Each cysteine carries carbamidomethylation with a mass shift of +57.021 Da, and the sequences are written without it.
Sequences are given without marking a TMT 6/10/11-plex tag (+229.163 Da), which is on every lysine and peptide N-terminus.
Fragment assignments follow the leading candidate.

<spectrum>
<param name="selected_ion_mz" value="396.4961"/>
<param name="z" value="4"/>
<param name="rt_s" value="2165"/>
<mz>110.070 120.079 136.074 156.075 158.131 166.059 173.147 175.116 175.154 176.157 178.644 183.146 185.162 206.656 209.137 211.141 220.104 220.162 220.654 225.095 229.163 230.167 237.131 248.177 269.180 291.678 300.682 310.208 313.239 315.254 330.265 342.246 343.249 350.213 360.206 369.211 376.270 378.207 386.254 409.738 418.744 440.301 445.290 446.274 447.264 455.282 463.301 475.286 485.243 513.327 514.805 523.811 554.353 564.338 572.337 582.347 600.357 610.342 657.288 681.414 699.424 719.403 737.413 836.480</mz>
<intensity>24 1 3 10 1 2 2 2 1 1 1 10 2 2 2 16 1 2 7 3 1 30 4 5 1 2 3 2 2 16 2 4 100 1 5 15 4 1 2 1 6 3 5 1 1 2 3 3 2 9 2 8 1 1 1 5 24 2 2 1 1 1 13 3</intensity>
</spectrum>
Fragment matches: 156.075 = y1+; 513.327 = y2+; 600.357 = y3+; 300.682 = y3++; 737.413 = y4+; 369.211 = y4++; 836.480 = y5+; 418.744 = y5++; 475.286 = y6++; 523.811 = y7++; 572.337 = y8++; 343.249 = b1+; 440.301 = b2+; 582.347 = y3-H2O+; 291.678 = y3-H2O++; 719.403 = y4-H2O+; 360.206 = y4-H2O++; 409.738 = y5-H2O++; 514.805 = y7-H2O++; 315.254 = a1+; 183.146 = internal-PL-CO; 209.137 = internal-VH-CO; 211.141 = internal-PL; 225.095 = internal-HS; 237.131 = internal-VH; 310.208 = internal-PLV; 350.213 = internal-LVH; 445.290 = internal-SK; 447.264 = internal-PLVH; 681.414 = internal-VHSK; 110.070 = H immonium; 230.167 = whole tag
Proposed sequence: IPPPLVHSKH
Reliability: secure
Theoretical neutral mass: 1581.9761 Da; Intensity explained: 84%; Backbone bonds with an ion: 9 of 9; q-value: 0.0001; Stretches of unproven order: none

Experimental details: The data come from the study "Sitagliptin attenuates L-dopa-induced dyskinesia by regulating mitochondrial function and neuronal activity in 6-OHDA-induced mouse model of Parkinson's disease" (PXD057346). Source species: Mus musculus. The sample: run type: fraction series; material: striatum; mixed conditions: vehicle + L-dopa and sitagliptin + L-dopa; fraction: fraction 01. enzyme=trypsin. Data were collected with HCD fragmentation on Orbitrap Exploris 240.